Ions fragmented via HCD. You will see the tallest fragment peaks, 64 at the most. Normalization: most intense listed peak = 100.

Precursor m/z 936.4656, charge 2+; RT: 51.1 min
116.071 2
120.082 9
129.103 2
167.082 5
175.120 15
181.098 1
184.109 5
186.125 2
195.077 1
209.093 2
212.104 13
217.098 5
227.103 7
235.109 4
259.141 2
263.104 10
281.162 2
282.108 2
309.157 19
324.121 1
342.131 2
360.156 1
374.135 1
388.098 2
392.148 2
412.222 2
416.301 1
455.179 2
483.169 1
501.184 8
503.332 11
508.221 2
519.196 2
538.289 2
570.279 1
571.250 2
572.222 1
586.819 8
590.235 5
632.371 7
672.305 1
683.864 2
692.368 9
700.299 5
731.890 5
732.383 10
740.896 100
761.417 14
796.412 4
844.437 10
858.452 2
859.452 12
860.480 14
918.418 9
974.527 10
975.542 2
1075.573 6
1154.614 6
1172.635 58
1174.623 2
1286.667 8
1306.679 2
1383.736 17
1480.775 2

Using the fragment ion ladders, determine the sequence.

Precursor: m/z 936.4656; charge: 2+; neutral mass: 1870.917 Da.

The y series goes from the C-terminus, and its starting value is water plus a proton (19.018):
y1 175.120: +156.102 = R
y3 416.301: +241.181 = a gap that fits K + L/I (order open)
y4 503.332: +87.031 = S
y5 632.371: +129.039 = E
y6 761.417: +129.046 = E
y7 860.480: +99.063 = V
y8 974.527: +114.047 = N
y9 1075.573: +101.046 = T
y10 1172.635: +97.062 = P
y11 1286.667: +114.032 = N
y12 1383.736: +97.069 = P
y13 1480.775: +97.039 = P
Last y ion to whole peptide (MH+): 391.15 = an unread stretch

b fragments, read from the N-terminus, starting with one proton (1.007):
b2 263.104: +262.097 = a gap that fits D + F, or M + M (order open)
b3 392.148: +129.044 = E
b? 700.299: +308.151 = an unread stretch

That gives {262.097}EPPNPTNVEES{241.181}R; these steps do not settle the rest.

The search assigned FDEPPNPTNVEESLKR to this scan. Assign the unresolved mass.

262.097 Da is FD, whose residues add up to 262.095.
241.181 Da is LK, whose residues add up to 241.179.
Total: 1870.906 Da calculated, 1870.917 Da from the precursor.

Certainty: confident, 99%
Peak identities: y1 = 175.12, y3 = 416.30, y4 = 503.33, y5 = 632.37, y6 = 761.42, y7 = 860.48, y8 = 974.53, y9 = 1075.57, y9++ = 538.29, y10 = 1172.64, y10++ = 586.82, y11 = 1286.67, y12 = 1383.74, y12++ = 692.37, y13 = 1480.78, y13++ = 740.90, b2 = 263.10, b3 = 392.15, b6 = 700.30, y10-H2O = 1154.61, y12-NH3++ = 683.86, y13-H2O++ = 731.89, y13-NH3++ = 732.38, y14-H2O++ = 796.41, b3-H2O = 374.14, a2 = 235.11, a6 = 672.31, internal-PN-CO = 184.11, internal-EP-H2O = 209.09, internal-PN = 212.10, internal-EP = 227.10, internal-PPN = 309.16, internal-DEP-H2O = 324.12, internal-DEP = 342.13, internal-PTNV = 412.22, immonium F = 120.08